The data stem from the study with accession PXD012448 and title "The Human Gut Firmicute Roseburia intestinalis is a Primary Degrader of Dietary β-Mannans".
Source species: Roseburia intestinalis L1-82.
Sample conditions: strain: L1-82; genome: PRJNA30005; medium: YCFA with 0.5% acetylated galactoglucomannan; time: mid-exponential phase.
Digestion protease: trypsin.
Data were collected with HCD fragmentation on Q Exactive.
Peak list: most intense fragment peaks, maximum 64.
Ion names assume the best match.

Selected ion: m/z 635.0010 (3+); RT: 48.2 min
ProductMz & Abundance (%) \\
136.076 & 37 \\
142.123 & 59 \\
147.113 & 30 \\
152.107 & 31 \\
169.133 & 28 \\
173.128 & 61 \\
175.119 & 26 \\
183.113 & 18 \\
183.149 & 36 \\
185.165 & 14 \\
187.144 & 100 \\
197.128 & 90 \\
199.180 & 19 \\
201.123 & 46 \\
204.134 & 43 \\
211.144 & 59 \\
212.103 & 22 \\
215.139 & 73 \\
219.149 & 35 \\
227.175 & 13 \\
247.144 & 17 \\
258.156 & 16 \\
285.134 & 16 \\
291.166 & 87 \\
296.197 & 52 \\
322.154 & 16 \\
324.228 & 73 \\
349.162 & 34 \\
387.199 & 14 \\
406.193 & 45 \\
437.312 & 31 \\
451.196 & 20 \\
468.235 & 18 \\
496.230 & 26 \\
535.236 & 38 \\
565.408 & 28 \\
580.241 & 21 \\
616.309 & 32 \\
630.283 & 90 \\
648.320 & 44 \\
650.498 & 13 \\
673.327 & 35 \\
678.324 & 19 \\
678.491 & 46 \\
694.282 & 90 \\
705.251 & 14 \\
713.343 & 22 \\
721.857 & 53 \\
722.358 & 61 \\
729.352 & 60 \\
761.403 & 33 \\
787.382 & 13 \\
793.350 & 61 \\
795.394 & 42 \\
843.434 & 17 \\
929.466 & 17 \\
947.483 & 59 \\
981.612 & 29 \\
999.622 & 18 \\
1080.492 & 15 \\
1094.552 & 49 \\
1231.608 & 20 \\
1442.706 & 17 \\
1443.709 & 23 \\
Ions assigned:
y1+	147.11
internal-TV-CO	173.13
internal-TV-H2O	183.11
a2+	187.14
b2-H2O+	197.13
internal-LL-CO	199.18
internal-TV	201.12
y2+	204.13
internal-PN	212.10
b2+	215.14
internal-VF-CO	219.15
internal-LL	227.18
internal-VF	247.14
internal-HF	285.13
y3+	291.17
b3-H2O+	296.20
internal-PNH	349.16
y4+	406.19
internal-FPNH	496.23
y5+	535.24
y10++	616.31
y6+	648.32
y11++	673.33
y12-NH3++	713.34
y12++	721.86
y12++ isotope	722.36
y7+	761.40
y13++	795.39
y8-H2O+	929.47
y8+	947.48
y9+	1094.55
y10+	1231.61
y12+	1442.71
y12+ isotope	1443.71
Hits:
  LTVFPNHFWLLEDSGK	confident, 99%
Elemental formula: C91H131N21O24
Calculated mass: 1901.9676 Da
Error: +7.1 ppm
Intensity explained: 58%
Cleavages seen: 14 of 15
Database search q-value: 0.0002
Observed mass: 1901.981 Da
Probably mixed in: KIPLIIFSSLVNEEM(+15.99)R (3+, m/z 635.69): y1+ 175.12, y2+ 322.15, y3+ 451.20, b5+ 565.41, y4+ 580.24, b6+ 678.49, y5+ 694.28, y6+ 793.35, b9+ 999.62, y9+ 1080.49